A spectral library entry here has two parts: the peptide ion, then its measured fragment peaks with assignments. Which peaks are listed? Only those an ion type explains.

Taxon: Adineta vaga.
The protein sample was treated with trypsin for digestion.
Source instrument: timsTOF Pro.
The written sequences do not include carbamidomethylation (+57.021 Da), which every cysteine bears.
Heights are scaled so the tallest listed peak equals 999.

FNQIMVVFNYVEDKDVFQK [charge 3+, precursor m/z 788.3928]
930.963  999 y15²⁺
815.908  699 y13²⁺
390.177  647 b3
865.444  509 y14²⁺
987.507  488 y16²⁺
1051.534  341 y17²⁺
766.872  303 y12²⁺ isotope
503.262  252 b4
262.117  234 b2
766.377  206 y12²⁺
373.151  192 b3-NH3
1008.500  164 y8
1108.563  151 y18²⁺
764.432  140 y6
486.239  138 b4-NH3
356.192  130 NQI internal
782.726  127 prec-NH3³⁺
422.238  126 y3
635.822  110 y10²⁺
521.307  110 y4
634.305  108 b5
1043.028  103 y17-NH3²⁺
739.716  94 y18³⁺ isotope
879.452  93 y7
716.335  84 b6-NH3
1107.569  78 y9
701.695  74 y17³⁺ isotope
1270.627  73 y10
245.096  62 b2-NH3
487.234  58 NQIM internal
739.375  58 y18³⁺
475.268  58 a4
554.290  50 y9²⁺
362.184  47 a3
618.334  45 y5-H2O
701.355  45 y17³⁺
782.388  40 prec-H2O³⁺
832.436  40 b7
733.378  39 b6
627.305  38 y10-NH3²⁺
636.343  38 y5
330.183  37 MVV internal
617.273  36 b5-NH3
815.410  36 b7-NH3
504.281  35 y4-NH3
361.186  33 VFN internal
Reliability: 99%

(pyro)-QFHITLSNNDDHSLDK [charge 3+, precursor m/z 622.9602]
396.169  999 b3
616.962  829 prec-H2O³⁺
617.287  521 prec-NH3³⁺
599.314  375 y5
680.312  284 y12²⁺ isotope
462.258  267 y4
860.884  253 b15²⁺
629.288  249 y11²⁺
572.746  239 y10²⁺
679.812  239 y12²⁺
1144.487  187 y10
262.140  183 y2
736.353  173 y13²⁺
592.292  165 b5-H2O
810.421  165 b7
829.369  162 y7
852.378  143 b15-NH3²⁺
723.388  141 b6
463.210  131 y8-H2O²⁺
1057.447  126 y9
472.216  120 y8²⁺
747.342  120 b13²⁺ isotope
610.305  119 b5
714.334  111 y6
796.367  111 y14-NH3²⁺
519.756  108 b9²⁺
794.858  108 b14-NH3²⁺
585.951  102 y15³⁺
746.837  99 b13²⁺
803.377  95 b14²⁺
582.300  94 a5
Reliability: 99%